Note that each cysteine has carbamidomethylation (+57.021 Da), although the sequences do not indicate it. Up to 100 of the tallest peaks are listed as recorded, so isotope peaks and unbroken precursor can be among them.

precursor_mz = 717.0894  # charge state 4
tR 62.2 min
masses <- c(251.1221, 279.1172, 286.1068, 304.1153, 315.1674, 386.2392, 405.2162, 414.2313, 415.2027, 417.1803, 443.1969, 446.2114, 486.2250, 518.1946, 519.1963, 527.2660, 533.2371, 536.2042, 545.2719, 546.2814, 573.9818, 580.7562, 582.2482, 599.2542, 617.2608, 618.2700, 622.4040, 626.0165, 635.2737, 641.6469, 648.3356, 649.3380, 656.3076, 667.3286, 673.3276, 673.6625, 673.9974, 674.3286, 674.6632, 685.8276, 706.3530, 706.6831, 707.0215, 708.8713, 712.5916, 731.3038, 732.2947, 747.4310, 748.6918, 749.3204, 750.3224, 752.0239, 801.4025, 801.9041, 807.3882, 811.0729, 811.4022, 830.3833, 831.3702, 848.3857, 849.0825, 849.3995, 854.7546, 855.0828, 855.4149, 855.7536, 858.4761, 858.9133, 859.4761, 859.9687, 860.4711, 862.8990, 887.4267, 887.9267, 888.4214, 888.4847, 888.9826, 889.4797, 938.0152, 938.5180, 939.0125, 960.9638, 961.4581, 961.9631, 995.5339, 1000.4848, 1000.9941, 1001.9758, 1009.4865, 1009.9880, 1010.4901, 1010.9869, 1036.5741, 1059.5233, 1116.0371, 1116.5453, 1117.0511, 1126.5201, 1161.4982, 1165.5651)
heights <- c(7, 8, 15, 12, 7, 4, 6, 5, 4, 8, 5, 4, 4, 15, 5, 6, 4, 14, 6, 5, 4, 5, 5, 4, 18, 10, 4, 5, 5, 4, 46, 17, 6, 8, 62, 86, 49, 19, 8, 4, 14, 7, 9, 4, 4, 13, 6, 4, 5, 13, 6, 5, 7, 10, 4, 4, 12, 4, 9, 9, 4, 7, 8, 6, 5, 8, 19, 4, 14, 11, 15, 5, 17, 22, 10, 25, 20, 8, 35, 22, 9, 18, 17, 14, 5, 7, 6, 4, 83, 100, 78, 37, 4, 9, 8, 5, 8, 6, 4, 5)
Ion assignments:
y5 648.3356
y7 858.4761
y8 995.5339
y13++ 801.4025
y14++ 858.9133
y15++ 887.4267
y16++ 960.9638
y17++ 1009.4865
y17+++ 673.3276
y18+++ 706.3530
y19++ 1116.0371
y20++ 1165.5651
y21+++ 811.0729
y22+++ 854.7546
b3 304.1153
b5 536.2042
b6 635.2737
b7 749.3204
b8 848.3857
y3-NH3 405.2162
y17-H2O++ 1000.4848
b3-H2O 286.1068
b5-H2O 518.1946
b6-H2O 617.2608
b7-H2O 731.3038
b7-NH3 732.2947
b8-H2O 830.3833
b8-NH3 831.3702
precursor-H2O++++ 712.5916
int. TVN 315.1674
int. PFGD 417.1803
int. MTVN 446.2114
b5-H2O iso1 519.1963
b6-H2O iso1 618.2700
y5 iso1 649.3380
y17+++ iso1 673.6625
y17+++ iso2 673.9974
y17+++ iso3 674.3286
y18+++ iso1 706.6831
y18+++ iso2 707.0215
b7 iso1 750.3224
y13++ iso1 801.9041
y21+++ iso1 811.4022
y22+++ iso1 855.0828
y22+++ iso2 855.4149
y22+++ iso3 855.7536
y7 iso1 859.4761
y15++ iso1 887.9267
y15++ iso2 888.4214
y16++ iso1 961.4581
y16++ iso2 961.9631
y17-H2O++ iso1 1000.9941
y17++ iso1 1009.9880
y17++ iso2 1010.4901
y17++ iso3 1010.9869
y19++ iso1 1116.5453
y19++ iso2 1117.0511
Top candidate: SSEMTVNVPFGDGEYKEHPIPEQFK - 99%
Mods: none
Chemical formula: C128H189N31O42S
Theoretical neutral mass: 2864.3327 Da
Error: -1.5 ppm
Explained intensity: 76%
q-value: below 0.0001
Precursor neutral mass: 2864.328 Da
Order not shown by the fragments: S1-E3, G13-E17, P19-I20, P21-K25

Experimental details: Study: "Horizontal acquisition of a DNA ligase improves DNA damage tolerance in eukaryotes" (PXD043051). Biological source: Adineta vaga. Experimental condition: material: whole animal soluble protein extract. The proteins had been digested by trypsin. Data acquired on timsTOF Pro.